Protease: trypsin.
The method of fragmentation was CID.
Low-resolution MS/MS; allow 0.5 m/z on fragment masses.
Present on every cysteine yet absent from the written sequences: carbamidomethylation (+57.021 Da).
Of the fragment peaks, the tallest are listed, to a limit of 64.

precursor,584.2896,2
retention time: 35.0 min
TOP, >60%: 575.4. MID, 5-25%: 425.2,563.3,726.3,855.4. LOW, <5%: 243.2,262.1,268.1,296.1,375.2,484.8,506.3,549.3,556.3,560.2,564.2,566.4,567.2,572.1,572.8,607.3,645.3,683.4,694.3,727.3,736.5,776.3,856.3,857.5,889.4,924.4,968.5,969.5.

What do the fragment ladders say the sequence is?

Converting the precursor at m/z 584.2896 (2+) to neutral mass gives 1166.565 Da.

y series, C-terminal residue first, counted from water plus a proton (19.018):
y2 262.1: +243.1 = a gap that could be D + K/Q, or E + N, or G + W, or R + S
y3 375.2: +113.1 = L/I
y4 506.3: +131.1 = M
y5 563.3: +57.0 = G
y6 726.3: +163.0 = Y
y7 855.4: +129.1 = E
y8 968.5: +113.1 = L/I
Last y -> MH+ (whole peptide): 199.1 = a gap that could be A + K/Q

Reading, N- to C-terminus: [199.1 Da]LEYGML[243.1 Da] (unresolved stretches are given as masses). Mass does not tell L from I, so L stands for either.

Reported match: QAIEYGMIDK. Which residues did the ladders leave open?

199.1: QA, 199.096 by calculation
243.1: DK, 243.122 by calculation
The peptide's calculated mass is 1166.564 Da.

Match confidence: 0.99
Peak annotations: 262.1: y2, 296.1: b3-NH3, 375.2: y3, 425.2: b4-NH3, 484.8: y8^2, 506.3: y4, 563.3: y5, 564.2: y5+i, 575.4: precursor-H2O^2, 726.3: y6, 727.3: y6+i, 855.4: y7, 856.3: y7+i, 968.5: y8, 969.5: y8+i